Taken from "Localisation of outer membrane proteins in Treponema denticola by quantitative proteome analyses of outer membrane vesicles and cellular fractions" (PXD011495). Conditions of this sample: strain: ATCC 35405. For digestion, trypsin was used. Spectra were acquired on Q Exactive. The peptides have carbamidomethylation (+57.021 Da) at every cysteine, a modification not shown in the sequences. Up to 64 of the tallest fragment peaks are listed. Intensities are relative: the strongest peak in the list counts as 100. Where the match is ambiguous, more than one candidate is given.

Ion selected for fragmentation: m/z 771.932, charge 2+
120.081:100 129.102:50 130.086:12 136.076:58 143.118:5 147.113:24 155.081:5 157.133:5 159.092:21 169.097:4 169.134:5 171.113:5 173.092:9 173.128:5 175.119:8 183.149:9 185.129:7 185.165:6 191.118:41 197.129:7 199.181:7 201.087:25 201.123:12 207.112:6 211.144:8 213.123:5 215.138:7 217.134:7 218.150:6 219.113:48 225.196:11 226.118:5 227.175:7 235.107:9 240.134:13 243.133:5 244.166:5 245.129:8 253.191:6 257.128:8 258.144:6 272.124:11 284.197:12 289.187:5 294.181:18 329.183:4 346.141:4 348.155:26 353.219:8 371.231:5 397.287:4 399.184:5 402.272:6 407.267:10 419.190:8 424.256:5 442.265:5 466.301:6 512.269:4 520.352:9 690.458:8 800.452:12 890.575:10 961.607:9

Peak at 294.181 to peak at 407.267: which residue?
Spacing 113.086 -> leucine or isoleucine (L/I), residue mass 113.084.

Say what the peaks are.
mz,ion
147.11,y1
294.18,y2
407.27,y3
520.35,y4
690.46,y6
402.27,y7^2
890.58,y8
961.61,y9
219.11,b2
348.16,b3
419.19,b4
129.10,y1-18
130.09,y1-17
191.12,a2
143.12,internal-LG-28
171.11,internal-LG
173.09,internal-AE-28
173.13,internal-SL-28
199.18,internal-LL-28
201.09,internal-AE
201.12,internal-SL
207.11,internal-AY-28
227.18,internal-LL
235.11,internal-AY
240.13,internal-SLG-18
258.14,internal-SLG
272.12,internal-AEA
284.20,internal-LGL
329.18,internal-ASLG
371.23,internal-SLGL
120.08,imm. F
136.08,imm. Y

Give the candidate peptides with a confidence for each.
FAEAYASLGLLLFK
Assignment confidence: 99%
Alternatives: none

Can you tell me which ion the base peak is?
mz=120.081; ion=imm. F; description=the immonium ion of phenylalanine

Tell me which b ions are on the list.
b2, b3 and b4.

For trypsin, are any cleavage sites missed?
None.

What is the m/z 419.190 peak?
Assignment for m/z 419.190: b4, i.e. the first 4 residues (FAEA), charge 1+.